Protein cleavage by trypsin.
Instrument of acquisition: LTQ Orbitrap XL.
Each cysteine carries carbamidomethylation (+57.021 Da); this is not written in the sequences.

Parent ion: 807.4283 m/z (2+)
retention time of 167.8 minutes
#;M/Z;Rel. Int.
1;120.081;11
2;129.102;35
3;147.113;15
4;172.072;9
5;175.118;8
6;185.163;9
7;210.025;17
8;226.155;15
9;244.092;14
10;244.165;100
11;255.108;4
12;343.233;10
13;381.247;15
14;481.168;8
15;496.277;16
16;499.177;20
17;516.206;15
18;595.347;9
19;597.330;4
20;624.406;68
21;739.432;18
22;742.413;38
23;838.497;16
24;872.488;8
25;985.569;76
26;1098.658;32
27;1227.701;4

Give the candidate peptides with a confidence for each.
1) NGTNEIFVDPALVPK, near certain, 99%

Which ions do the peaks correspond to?
immonium F (120.08), y1-H2O+ (129.10), y1+ (147.11), b2+ (172.07), y2-H2O+ (226.16), internal NE (244.09), y2+ (244.17), b3-H2O+ (255.11), y3+ (343.23), internal PALV (381.25), b5-NH3+ (499.18), b5+ (516.21), y6+ (624.41), y7+ (739.43), y8+ (838.50), y9+ (985.57), y10+ (1098.66), y11+ (1227.70)

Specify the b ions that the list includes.
b2 and b5.